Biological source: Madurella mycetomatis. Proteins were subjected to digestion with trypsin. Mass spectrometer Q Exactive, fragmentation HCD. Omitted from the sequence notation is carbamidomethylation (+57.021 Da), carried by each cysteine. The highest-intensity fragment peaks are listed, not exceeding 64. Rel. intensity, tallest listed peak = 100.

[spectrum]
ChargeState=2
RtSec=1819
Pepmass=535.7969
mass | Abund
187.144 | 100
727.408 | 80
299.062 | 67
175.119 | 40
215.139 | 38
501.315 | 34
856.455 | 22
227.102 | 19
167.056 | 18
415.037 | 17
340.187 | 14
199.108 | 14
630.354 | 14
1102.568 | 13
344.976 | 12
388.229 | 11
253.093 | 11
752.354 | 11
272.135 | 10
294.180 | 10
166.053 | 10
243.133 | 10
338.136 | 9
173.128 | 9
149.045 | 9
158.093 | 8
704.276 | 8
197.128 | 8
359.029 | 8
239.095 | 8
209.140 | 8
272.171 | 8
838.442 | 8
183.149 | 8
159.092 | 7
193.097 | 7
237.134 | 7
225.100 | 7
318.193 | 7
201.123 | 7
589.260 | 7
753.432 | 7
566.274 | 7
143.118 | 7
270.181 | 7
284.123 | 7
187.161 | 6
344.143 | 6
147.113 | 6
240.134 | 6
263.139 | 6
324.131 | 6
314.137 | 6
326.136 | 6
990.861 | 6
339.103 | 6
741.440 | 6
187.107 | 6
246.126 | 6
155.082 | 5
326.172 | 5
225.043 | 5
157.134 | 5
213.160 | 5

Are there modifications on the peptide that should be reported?
Modifications to report: none.

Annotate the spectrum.
y1 175.119, y3 388.229, y4 501.315, y5 630.354, y6 727.408, y7 856.455, b2 215.139, y1-NH3 158.093, y2-NH3 272.135, y7-H2O 838.442, b2-H2O 197.128, b3-H2O 326.172, a2 187.144, internal-EP-CO 199.108, internal-LV 213.160, internal-EP 227.102, internal-LE 243.133, internal-LEP 340.187

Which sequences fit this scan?
  TLEPELVNR - 99%